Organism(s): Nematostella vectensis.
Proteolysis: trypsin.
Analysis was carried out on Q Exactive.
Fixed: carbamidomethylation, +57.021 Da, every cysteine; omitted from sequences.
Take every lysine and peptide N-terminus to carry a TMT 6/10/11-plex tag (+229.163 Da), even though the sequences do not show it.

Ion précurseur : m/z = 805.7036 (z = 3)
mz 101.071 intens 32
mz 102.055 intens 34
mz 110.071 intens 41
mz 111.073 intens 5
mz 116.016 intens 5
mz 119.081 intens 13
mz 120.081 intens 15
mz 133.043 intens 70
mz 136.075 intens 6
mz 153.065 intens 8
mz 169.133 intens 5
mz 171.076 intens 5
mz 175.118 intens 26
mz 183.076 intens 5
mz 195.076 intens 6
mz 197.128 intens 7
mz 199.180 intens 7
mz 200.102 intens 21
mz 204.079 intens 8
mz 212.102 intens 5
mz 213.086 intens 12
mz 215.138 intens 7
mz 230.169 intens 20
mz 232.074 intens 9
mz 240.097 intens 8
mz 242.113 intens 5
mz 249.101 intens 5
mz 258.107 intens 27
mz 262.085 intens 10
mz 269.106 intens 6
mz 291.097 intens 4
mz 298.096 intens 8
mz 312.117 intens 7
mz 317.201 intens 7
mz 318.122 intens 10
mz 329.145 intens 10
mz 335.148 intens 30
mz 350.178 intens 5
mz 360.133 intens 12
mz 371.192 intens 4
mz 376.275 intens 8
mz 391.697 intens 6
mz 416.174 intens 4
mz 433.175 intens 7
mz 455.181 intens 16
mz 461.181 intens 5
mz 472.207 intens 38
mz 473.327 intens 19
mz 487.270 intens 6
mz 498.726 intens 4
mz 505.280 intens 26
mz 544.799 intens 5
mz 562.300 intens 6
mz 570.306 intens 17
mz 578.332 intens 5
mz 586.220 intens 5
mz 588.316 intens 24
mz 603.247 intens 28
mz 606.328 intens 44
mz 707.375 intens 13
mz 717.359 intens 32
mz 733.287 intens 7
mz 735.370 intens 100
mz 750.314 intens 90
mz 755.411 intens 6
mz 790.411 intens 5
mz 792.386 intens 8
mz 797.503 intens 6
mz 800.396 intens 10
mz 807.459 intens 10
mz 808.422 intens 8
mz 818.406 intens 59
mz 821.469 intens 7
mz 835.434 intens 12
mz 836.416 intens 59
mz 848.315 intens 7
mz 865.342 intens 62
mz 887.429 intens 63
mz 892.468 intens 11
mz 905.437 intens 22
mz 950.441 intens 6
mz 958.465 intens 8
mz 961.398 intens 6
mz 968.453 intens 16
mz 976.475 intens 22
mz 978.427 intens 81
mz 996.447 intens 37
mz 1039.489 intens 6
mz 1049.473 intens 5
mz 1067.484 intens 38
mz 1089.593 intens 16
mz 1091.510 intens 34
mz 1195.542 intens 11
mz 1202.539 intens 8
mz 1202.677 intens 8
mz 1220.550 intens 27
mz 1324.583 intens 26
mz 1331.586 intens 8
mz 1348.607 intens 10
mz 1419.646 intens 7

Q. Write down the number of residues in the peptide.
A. The peptide is 18 residues long.

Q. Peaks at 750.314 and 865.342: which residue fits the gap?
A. For a gap of 115.028, the match is aspartate (D), with residue mass 115.027.

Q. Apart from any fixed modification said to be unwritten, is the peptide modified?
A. No.

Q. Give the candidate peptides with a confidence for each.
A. SSTTETCAQELLDFMHCR
Certainty: 99%

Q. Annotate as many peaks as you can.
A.
y1 175.12
y2 335.15
y3 472.21
y4 603.25
y5 750.31
y6 865.34
y6^2+ 433.18
y7 978.43
y8 1091.51
y9 1220.55
y10 1348.61
y11 1419.65
b1 317.20
b3 505.28
b4 606.33
b5 735.37
b6 836.42
b7 996.45
b8 1067.48
b9 1195.54
b10 1324.58
y2-NH3 318.12
y3-NH3 455.18
y4-NH3 586.22
y5-NH3 733.29
y6-NH3 848.32
y7-NH3 961.40
y9-H2O 1202.54
y10-NH3 1331.59
b3-H2O 487.27
b4-H2O 588.32
b5-H2O 717.36
b6-H2O 818.41
b8-H2O 1049.47
a4 578.33
a5 707.38
a6 808.42
a7 968.45
a8 1039.49
int. AQ 200.10
int. CA-CO 204.08
int. CA 232.07
int. QE-H2O 240.10
int. QE 258.11
int. TC 262.09
int. MH 269.11
int. HC 298.10
int. AQE 329.15
int. CAQ 360.13
int. QEL 371.19
int. FMH 416.17
int. TCAQ 461.18
Q immonium 101.07
E immonium 102.06
H immonium 110.07
F immonium 120.08
C(cam) immonium 133.04
intact tag 230.17
H immonium iso1 111.07